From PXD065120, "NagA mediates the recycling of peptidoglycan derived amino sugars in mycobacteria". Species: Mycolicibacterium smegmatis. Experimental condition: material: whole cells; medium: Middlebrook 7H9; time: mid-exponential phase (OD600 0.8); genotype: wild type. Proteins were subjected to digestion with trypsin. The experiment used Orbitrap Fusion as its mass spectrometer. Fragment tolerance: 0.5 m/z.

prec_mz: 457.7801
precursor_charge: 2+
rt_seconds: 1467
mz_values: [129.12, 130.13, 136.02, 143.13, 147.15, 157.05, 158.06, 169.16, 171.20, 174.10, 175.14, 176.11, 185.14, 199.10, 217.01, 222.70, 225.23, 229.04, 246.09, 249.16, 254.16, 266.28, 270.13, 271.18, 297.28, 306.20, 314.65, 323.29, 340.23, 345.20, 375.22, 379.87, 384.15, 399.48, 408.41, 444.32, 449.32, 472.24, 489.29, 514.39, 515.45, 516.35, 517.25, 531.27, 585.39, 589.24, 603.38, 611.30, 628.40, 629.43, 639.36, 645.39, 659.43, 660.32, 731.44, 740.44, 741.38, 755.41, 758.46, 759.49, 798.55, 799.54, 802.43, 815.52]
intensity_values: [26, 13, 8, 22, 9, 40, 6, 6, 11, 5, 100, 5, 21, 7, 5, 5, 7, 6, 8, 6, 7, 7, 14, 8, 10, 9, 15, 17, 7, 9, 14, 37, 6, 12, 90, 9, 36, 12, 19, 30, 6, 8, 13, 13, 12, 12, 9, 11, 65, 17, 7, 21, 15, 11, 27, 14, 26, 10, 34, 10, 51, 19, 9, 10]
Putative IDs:
* VGINSIRR, 0.99
Elemental formula: C38H71N15O11
Calculated mass: 913.5457 Da
Error: -0.1 ppm
Explained intensity: 48%
Cleavages seen: 6 of 7
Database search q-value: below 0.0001
Source protein: Bifunctional protein FolD (folD, A0QSY5)
Protein's organism: Mycolicibacterium smegmatis
Neutral mass: 913.546 Da
Ions assigned: 129.12 = a(2), 157.05 = b(2), 175.14 = y(1), 266.28 = y(4)^2+, 270.13 = b(3), 323.29 = y(5)^2+, 379.87 = y(6)^2+, 384.15 = b(4), 408.41 = y(7)^2+, 444.32 = y(3), 531.27 = y(4), 628.40 = y(5)-NH3, 629.43 = y(5)-NH3 isotope, 645.39 = y(5), 740.44 = b(7), 758.46 = y(6), 759.49 = y(6) isotope, 815.52 = y(7)